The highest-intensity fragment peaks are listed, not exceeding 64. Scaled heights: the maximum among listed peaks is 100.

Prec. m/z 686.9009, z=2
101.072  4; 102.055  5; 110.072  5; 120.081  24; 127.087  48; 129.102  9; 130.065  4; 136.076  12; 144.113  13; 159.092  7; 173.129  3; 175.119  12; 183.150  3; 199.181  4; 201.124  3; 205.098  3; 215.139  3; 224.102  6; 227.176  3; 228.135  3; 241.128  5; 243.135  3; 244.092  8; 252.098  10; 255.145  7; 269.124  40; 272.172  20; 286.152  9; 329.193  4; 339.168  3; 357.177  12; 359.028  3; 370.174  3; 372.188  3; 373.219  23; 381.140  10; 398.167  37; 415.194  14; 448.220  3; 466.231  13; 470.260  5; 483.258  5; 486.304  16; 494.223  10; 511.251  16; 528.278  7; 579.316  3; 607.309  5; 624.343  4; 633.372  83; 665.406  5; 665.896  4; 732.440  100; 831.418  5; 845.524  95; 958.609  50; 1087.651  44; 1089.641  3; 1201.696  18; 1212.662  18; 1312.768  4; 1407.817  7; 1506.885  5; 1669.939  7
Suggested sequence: K(+43.01)NELLVFLTPR
Confidence: probable, 85%
Modified residues: carbamylation on K1
Formula: C63H105N17O17
Calculated mass: 1371.7874 Da
Precursor mass error: -0.1 ppm
Backbone bonds with an ion: 10 of 10
Protein's organism: Pseudomonas aeruginosa
Residues the ladder does not order: none
Interpreted peaks: y6+ at 732.44 | y7+ at 845.52 | y5+ at 633.37 | y8+ at 958.61 | y9+ at 1087.65 | b2-NH3+ at 269.12 | b3-NH3+ at 398.17 | Imm-F at 120.08 | y3+ at 373.22 | y2+ at 272.17 | y10+ at 1201.70 | y4+ at 486.30 | b4-NH3+ at 511.25 | b3+ at 415.19 | a1+ at 144.11 | y1+ at 175.12 | int. NEL at 357.18 | b2+ at 286.15 | int. NE at 244.09 | y2-NH3+ at 255.15 | b4+ at 528.28 | Imm-E at 102.06 | int. NELL at 470.26 | int. LL-CO at 199.18 | int. LT at 215.14 | int. EL at 243.14 | int. NEL-H2O at 339.17 | int. LL at 227.18

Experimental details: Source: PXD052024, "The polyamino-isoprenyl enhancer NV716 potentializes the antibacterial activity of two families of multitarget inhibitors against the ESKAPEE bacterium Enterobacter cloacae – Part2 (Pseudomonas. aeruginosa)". The sample material stems from Pseudomonas aeruginosa BWHPSA046. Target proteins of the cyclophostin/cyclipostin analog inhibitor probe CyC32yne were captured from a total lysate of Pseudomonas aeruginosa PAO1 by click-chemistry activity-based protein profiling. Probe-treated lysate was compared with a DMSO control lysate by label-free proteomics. Experimental condition: strain: PAO1; material: total cell lysate; extract: streptavidin enrichment of desthiobiotin-clicked proteins. Proteolytic enzyme: trypsin. Spectra from Q Exactive Plus. Charge deconvolution was applied to those fragments whose charge was readable.